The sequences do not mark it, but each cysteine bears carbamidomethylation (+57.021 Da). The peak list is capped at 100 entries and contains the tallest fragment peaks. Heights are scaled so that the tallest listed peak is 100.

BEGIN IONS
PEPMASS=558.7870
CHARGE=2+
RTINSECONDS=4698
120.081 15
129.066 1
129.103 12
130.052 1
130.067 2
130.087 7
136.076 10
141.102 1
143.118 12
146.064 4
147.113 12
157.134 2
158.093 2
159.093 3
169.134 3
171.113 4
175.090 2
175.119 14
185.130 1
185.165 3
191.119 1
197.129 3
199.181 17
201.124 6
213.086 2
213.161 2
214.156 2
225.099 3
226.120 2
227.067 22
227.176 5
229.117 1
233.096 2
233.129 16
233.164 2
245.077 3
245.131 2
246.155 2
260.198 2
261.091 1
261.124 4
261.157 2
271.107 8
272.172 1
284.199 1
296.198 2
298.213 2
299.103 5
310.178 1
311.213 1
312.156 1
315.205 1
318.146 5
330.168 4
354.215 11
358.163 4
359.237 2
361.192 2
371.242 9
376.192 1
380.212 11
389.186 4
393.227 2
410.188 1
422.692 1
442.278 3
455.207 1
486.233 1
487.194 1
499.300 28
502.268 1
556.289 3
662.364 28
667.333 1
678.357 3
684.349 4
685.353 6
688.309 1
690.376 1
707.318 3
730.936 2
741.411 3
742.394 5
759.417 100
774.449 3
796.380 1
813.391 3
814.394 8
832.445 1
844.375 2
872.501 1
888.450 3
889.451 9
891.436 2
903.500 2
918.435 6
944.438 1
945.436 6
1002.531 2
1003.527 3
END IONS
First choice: (+42.01)-SDLPYGAPVR, very high
Chemical formula: C50H77N13O16; Theoretical neutral mass: 1115.5611 Da; Explained intensity: 56%; Cleavages seen: 8 of 9; Protein match: ATP synthase F(0) complex subunit e, mitochondrial (778517, Q1HQ06); Protein positions: 2-11; Order not shown by the fragments: P8-V9
Assigned peaks: 129.066 (internal GA), 130.052 (b1), 136.076 (Y immonium), 158.093 (y1-NH3), 169.134 (internal PV-CO), 175.119 (y1), 197.129 (internal PV), 201.124 (internal DL-CO), 226.120 (internal GAP), 227.067 (b2-H2O), 229.117 (internal DL), 233.129 (internal PY-CO), 245.077 (b2), 261.124 (internal PY), 318.146 (internal PYG), 330.168 (a3), 354.215 (y3-NH3), 358.163 (b3), 371.242 (y3), 380.212 (y7(2+)), 389.186 (internal PYGA), 442.278 (y4), 486.233 (internal PYGAP), 499.300 (y5), 662.364 (y6), 742.394 (y7-NH3), 759.417 (y7), 872.501 (y8)

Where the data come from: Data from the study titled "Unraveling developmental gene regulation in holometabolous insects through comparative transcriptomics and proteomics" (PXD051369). The analysed material came from Bombyx mori. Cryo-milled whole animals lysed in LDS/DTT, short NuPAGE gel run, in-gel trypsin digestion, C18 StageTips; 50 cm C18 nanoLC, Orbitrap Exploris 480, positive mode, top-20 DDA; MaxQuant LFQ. The digestion used trypsin. Instrument: Orbitrap Exploris 480, HCD.